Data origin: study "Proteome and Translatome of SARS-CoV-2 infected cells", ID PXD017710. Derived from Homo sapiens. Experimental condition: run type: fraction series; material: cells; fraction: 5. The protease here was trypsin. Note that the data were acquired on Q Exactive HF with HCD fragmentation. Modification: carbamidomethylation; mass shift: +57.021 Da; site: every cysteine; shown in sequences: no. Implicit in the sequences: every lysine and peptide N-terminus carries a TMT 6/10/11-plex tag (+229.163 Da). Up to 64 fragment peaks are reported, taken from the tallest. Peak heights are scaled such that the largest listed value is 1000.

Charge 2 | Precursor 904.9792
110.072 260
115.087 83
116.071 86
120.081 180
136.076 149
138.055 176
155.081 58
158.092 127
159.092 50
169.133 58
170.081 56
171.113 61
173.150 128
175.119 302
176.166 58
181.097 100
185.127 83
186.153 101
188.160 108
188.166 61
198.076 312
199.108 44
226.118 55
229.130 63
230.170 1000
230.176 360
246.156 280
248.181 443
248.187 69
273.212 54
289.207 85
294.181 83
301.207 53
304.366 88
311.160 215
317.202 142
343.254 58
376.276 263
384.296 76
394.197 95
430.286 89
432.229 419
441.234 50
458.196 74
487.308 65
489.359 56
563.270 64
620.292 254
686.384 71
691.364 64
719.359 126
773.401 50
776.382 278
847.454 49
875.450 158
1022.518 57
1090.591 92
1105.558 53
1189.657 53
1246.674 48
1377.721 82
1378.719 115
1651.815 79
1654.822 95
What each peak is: 175.119 [y1], 246.156 [y2], 686.384 [y6], 1090.591 [y10], 1189.657 [y11], 1246.674 [y12], 1377.721 [y13], 317.202 [b1], 432.229 [b2], 563.270 [b3], 620.292 [b4], 719.359 [b5], 776.382 [b6], 875.450 [b7], 1022.518 [b8], 158.092 [y1-NH3], 229.130 [y2-NH3], 1105.558 [b9-H2O], 289.207 [a1], 691.364 [a5], 847.454 [a7], 441.234 [int PTIE], 120.081 [F immonium], 230.170 [intact tag], 1378.719 [y13 M+1]
Best candidate: SDMGVGVFTPTIEAR
P(correct): 99%
Competing matches: none close
Mods: only the fixed ones | Chemical formula: C76[13C]4H130N19[15N]O25S | Calculated mass: 1807.9341 Da | Error: +5.4 ppm | Share of listed intensity explained: 49% | Cleavages seen: 11 of 14 | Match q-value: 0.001 | Measured neutral mass: 1807.944 Da | Residues the ladder does not order: P10-E13